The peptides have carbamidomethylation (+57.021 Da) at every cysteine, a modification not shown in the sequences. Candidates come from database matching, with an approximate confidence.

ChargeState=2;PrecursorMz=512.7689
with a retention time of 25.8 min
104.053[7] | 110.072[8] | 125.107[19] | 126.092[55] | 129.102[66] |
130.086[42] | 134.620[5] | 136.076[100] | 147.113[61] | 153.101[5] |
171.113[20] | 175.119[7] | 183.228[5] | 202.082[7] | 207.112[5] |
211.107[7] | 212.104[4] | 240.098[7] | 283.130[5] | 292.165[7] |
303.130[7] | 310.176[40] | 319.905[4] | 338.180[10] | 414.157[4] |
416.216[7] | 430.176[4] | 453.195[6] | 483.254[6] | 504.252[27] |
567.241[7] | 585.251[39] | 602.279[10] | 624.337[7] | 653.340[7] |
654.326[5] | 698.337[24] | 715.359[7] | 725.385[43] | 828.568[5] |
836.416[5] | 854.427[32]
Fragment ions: 147.11: y1 +K, 310.18: y2 +Y, 624.34: y5 +SNL, 725.39: y6 +T, 854.43: y7 +E, 171.11: b1 +(ac)-K, 602.28: b5, 715.36: b6 +L, 129.10: y1-18, 130.09: y1-17, 292.17: y2-18, 836.42: y7-18, 283.13: b2-17, 585.25: b5-17, 698.34: b6-17, 504.25: precursor-17^2+, 202.08: int. SN, 303.13: int. TSN, 416.22: int. TSNL, 136.08: imm. Y
Candidate: (ac)-KETSNLYK
Match confidence: 90%
Could also be: -
Modified residues: acetylation on the N-terminus
Calculated monoisotopic mass: 1023.5237 Da
Matched intensity: 74%
Bonds covered: 6 of 7
Neutral mass: 1023.523 Da
Residues the ladder does not order: S4-N5

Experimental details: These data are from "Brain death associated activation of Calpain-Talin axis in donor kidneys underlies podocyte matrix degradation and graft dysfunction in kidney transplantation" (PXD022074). Species of origin: Homo sapiens. Proteolytic enzyme: trypsin. The experiment used Q Exactive HF as its mass spectrometer.